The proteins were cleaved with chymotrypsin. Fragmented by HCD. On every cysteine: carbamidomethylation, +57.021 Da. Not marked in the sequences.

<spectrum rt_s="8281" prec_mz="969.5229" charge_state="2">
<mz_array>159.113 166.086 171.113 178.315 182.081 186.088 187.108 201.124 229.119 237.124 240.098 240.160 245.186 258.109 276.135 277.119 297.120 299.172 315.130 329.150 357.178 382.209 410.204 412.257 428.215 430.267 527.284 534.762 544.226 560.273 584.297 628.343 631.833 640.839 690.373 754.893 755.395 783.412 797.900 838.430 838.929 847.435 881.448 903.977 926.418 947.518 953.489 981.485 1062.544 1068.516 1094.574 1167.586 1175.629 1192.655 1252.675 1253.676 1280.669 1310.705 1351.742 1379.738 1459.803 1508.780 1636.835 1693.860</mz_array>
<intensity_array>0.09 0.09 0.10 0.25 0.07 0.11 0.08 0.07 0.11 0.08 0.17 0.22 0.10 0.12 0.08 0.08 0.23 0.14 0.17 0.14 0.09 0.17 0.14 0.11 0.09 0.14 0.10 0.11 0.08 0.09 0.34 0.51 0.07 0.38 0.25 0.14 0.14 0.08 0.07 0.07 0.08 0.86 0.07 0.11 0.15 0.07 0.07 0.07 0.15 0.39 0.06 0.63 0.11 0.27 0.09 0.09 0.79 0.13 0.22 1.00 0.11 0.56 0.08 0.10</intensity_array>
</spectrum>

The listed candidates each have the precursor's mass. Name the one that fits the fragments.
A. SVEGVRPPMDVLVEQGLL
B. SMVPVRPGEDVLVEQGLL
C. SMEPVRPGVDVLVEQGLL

SVEGVRPPMDVLVEQGLL, option A. Looking at matched b and y ions, we get 20 for A, 17 for B and 17 for C.

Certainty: 99%
Fragment matches: {"245.186": "y2", "430.267": "y4", "1310.705": "y12", "187.108": "b2", "628.343": "b6", "953.489": "b9", "1068.516": "b10", "534.762": "b10²⁺", "1167.586": "b11", "584.297": "b11²⁺", "1280.669": "b12", "640.839": "b12²⁺", "1379.738": "b13", "690.373": "b13²⁺", "1508.780": "b14", "754.893": "b14²⁺", "1636.835": "b15", "1693.860": "b16", "847.435": "b16²⁺", "903.977": "b17²⁺", "412.257": "y4-H2O", "631.833": "b12-H2O²⁺", "838.430": "b16-H2O²⁺", "159.113": "a2", "1252.675": "a12", "1351.742": "a13", "171.113": "internal GL", "186.088": "internal QG", "201.124": "internal VE-CO", "229.119": "internal VE", "240.098": "internal EQ-H2O", "258.109": "internal EQ", "297.120": "internal EQG-H2O", "299.172": "internal QGL", "315.130": "internal EQG", "357.178": "internal VEQ", "428.215": "internal EQGL", "755.395": "b14²⁺+i", "838.929": "b16-H2O²⁺+i", "1253.676": "a12+i"}